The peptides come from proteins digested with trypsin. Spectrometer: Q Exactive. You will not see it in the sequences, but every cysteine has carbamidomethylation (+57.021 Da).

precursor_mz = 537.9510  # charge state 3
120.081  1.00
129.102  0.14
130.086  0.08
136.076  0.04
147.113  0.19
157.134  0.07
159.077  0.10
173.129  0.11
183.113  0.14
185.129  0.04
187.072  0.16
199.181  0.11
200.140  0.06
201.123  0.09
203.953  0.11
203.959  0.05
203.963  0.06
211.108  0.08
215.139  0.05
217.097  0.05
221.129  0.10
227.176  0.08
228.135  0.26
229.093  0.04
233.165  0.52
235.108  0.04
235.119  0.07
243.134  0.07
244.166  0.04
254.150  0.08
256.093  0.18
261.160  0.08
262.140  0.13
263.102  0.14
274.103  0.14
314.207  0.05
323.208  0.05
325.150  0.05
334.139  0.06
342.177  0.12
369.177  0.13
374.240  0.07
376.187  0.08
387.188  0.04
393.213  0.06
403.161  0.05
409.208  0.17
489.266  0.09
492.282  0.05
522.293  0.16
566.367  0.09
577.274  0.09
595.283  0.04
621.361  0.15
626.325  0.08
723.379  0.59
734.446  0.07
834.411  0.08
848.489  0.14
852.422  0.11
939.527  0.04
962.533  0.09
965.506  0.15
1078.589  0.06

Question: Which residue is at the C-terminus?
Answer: Lysine, i.e. K.

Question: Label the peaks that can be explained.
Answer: 120.081 -> F immonium, 723.379 -> y(6), 233.165 -> a(2), 228.135 -> internal NL, 147.113 -> y(1), 256.093 -> internal DAS-H2O, 187.072 -> internal DA, 965.506 -> y(8), 263.102 -> internal FD, 129.102 -> y(1)-H2O, 274.103 -> internal DAS, 183.113 -> internal SL-H2O, 199.181 -> internal LL-CO, 173.129 -> internal SL-CO, 852.422 -> y(7), 159.077 -> internal AS, 489.266 -> y(4), 201.123 -> internal SL, 577.274 -> internal PHDNL, 130.086 -> y(1)-NH3, 626.325 -> y(5), 376.187 -> b(3), 227.176 -> internal LL, 261.160 -> b(2), 834.411 -> y(7)-H2O, 374.240 -> y(3), 235.119 -> internal PH, 243.134 -> internal LE, 200.140 -> internal NL-CO, 1078.589 -> y(9), 334.139 -> internal FDA, 314.207 -> internal SLL, 215.139 -> internal LE-CO, 235.108 -> internal FD-CO, 387.188 -> internal DASL

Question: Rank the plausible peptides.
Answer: IFDASLLEPHDNLK
ID confidence: 99%
Not ruled out: -

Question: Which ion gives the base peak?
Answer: The ion at m/z 120.081 is F immonium, corresponding to the immonium ion of phenylalanine.

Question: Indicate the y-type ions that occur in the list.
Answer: y1, y3, y4, y5, y6, y7, y8 and y9.

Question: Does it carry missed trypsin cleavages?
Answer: No site was missed.

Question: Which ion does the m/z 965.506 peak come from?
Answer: m/z: 965.506 | Ion: y(8) | Description: the last 8 residues (LEPHDNLK), charge 1+